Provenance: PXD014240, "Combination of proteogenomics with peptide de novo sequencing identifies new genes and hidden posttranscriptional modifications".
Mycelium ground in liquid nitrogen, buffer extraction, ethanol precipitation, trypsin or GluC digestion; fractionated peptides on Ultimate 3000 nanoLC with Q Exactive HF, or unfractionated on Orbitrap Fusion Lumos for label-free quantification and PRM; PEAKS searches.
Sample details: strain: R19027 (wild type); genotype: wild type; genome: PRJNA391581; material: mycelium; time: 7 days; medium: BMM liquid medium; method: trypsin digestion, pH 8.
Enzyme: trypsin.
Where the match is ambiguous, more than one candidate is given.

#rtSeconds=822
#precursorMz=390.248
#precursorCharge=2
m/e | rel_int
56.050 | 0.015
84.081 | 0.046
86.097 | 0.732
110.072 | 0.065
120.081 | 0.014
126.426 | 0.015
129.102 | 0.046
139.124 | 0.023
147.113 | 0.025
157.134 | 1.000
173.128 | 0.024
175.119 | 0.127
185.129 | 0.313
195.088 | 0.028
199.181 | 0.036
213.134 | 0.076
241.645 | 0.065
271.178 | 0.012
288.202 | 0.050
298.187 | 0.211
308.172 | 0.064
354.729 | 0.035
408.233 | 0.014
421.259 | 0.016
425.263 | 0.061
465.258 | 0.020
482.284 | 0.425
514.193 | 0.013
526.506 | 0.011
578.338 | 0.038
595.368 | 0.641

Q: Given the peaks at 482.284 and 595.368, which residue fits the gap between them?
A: Spacing 113.084 -> leucine or isoleucine (L/I), residue mass 113.084.

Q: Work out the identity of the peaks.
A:
- 86.097: imm. L/I
- 110.072: imm. H
- 157.134: a2
- 175.119: y1
- 185.129: b2
- 195.088: int. GH
- 241.645: y4++
- 271.178: y2-NH3
- 288.202: y2
- 298.187: y5++
- 308.172: int. LGH
- 354.729: y6++
- 408.233: y3-NH3
- 421.259: int. ILGH
- 425.263: y3
- 465.258: y4-NH3
- 482.284: y4
- 578.338: y5-NH3
- 595.368: y5

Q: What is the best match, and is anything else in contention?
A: AILGHLR
Match probability: 99%

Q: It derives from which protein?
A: Uncharacterized protein (SMACR_04240, A0A8S8ZTE5), residues 325 to 331.

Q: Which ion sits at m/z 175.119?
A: The ion observed at m/z 175.119 is y1. It represents the last residue (R), charge 1+.

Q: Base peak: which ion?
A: Ion a2 is the peak at m/z 157.134: the first 2 residues (AI), charge 1+, minus CO.